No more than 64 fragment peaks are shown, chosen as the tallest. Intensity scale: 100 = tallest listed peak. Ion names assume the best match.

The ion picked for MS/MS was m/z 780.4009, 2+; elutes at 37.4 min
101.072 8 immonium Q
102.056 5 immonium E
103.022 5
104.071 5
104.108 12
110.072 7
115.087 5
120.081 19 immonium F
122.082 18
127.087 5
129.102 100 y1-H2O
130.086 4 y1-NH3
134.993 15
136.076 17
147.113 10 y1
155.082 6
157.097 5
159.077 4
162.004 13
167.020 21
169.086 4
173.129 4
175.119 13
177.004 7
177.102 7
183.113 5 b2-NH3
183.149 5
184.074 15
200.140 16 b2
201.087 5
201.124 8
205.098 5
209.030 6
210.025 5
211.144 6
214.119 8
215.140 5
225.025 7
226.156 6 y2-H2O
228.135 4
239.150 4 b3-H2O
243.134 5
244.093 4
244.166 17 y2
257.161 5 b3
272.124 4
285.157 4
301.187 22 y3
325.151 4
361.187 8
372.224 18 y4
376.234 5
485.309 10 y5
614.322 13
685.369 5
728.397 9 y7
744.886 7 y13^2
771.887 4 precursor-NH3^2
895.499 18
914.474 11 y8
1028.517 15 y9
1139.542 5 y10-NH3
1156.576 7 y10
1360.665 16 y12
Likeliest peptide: AKGFQNWNELAGPK, high
PTMs: none
Calculated mass: 1558.7892 Da
Mass error: -1.3 ppm
Bonds covered: 12 of 13
Stretches of unproven order: N8-E9

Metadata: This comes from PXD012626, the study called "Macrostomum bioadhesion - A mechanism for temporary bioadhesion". Sample organism: Macrostomum lignano. Recorded for this sample: strain: DV1. Proteolysis: trypsin. Fragment spectra were generated by HCD and measured on Q Exactive.